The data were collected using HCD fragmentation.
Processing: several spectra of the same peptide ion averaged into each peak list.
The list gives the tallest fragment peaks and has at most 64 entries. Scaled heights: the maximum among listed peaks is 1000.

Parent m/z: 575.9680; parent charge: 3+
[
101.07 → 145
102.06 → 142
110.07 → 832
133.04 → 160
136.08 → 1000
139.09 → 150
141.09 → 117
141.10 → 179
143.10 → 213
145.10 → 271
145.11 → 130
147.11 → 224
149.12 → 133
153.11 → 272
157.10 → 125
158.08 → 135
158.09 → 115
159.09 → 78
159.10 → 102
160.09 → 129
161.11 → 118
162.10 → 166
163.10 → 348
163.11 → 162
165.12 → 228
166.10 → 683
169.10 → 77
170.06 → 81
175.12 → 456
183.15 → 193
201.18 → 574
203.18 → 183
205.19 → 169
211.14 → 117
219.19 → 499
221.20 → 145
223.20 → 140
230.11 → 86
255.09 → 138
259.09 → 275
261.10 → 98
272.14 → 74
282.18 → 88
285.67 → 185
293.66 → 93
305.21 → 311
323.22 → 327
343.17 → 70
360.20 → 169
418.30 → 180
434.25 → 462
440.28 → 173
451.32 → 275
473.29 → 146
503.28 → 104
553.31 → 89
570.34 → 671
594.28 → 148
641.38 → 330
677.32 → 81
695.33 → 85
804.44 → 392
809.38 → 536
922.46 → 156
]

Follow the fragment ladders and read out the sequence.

A neutral mass of 1724.882 Da follows from the precursor at m/z 575.9680 with charge 3+.

y series (read from the C-terminus; start 19.018, water plus a proton):
y1 175.12: +156.10 = R
y3 360.20: +185.08 = a gap (could be A + N, or G + Q, in either order)
y4 473.29: +113.09 = L/I
y5 570.34: +97.05 = P
y6 641.38: +71.04 = A
y7 804.44: +163.06 = Y
Last y ion to whole peptide (MH+): 921.45 = a stretch that the mass alone does not identify

With a proton (1.007) as the starting point, the b ladder from the N-terminus reads:
b1 434.25: +433.24 = E with the terminal +304.21
b 594.28: +160.03 = a gap (could be C + G, in either order)
b 695.33: +101.05 = T
b 809.38: +114.05 = N
b 922.46: +113.08 = L/I

These steps get as far as (itraq8)-E[160.03 Da]TNLYAPL[185.08 Da]R, leaving the gaps open. L = Leu or Ile.

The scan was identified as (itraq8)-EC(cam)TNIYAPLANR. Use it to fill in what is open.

160.03 Da is C(cam), whose residues add up to 160.031.
185.08 Da is AN, whose residues add up to 185.080.
Its calculated mass is 1724.882 Da, and the precursor gives 1724.882.

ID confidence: 99%
Peak annotations:
mz,ion
175.12,y1+ +R
360.20,y3+ +AN
473.29,y4+ +L
570.34,y5+ +P
285.67,y5++
641.38,y6+ +A
804.44,y7+ +Y
434.25,b1+ +(itraq8)-E
594.28,b2+ +C(cam)
695.33,b3+ +T
809.38,b4+ +N
922.46,b5+ +I
158.09,y1-NH3+
272.14,y2-NH3+
343.17,y3-NH3+
553.31,y5-NH3+
677.32,b3-H2O+
282.18,int(APL)
102.06,Imm-E
133.04,Imm-C(cam)
136.08,Imm-Y
305.21,cleaved tag